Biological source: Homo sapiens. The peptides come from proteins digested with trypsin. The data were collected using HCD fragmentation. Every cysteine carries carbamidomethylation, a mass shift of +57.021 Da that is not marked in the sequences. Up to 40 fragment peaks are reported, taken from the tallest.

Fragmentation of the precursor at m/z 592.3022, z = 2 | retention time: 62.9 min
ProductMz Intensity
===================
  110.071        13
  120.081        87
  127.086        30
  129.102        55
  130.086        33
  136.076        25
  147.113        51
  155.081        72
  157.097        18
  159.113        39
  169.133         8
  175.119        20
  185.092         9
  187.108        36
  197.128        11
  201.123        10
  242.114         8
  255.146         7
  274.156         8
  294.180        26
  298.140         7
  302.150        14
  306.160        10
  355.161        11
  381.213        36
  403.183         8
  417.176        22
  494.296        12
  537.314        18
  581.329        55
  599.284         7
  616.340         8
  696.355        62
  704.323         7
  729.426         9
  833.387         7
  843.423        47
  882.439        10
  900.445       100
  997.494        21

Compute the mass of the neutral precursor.
Neutral mass = 2 × (m/z − 1.00728) = 1182.590 Da.

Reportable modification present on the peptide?
Yes. The peptide carries the following: deamidation on N6.

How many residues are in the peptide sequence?
Peptide length = 11 residues.

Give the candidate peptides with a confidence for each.
1. VSPGFN(deam)SLSFK: near certain, 99%

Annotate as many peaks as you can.
- 120.081: imm. F
- 127.086: int. PG-CO
- 129.102: y1-H2O
- 130.086: y1-NH3
- 147.113: y1
- 155.081: int. PG
- 157.097: int. SP-CO
- 159.113: a2
- 185.092: int. SP
- 187.108: b2
- 201.123: int. SL
- 242.114: int. SPG
- 294.180: y2
- 302.150: int. PGF
- 381.213: y3
- 403.183: int. N(deam)SLS
- 417.176: int. PGFN(deam)
- 494.296: y4
- 581.329: y5
- 696.355: y6
- 843.423: y7
- 882.439: y8-H2O
- 900.445: y8
- 997.494: y9

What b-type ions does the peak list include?
b2.

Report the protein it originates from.
TLC domain-containing protein 4 (TLCD4, Q96MV1), residues 34 to 44.

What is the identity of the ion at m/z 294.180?
m/z 294.180 represents y2, namely the last 2 residues (FK), charge 1+.

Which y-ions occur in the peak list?
y1, y2, y3, y4, y5, y6, y7, y8 and y9.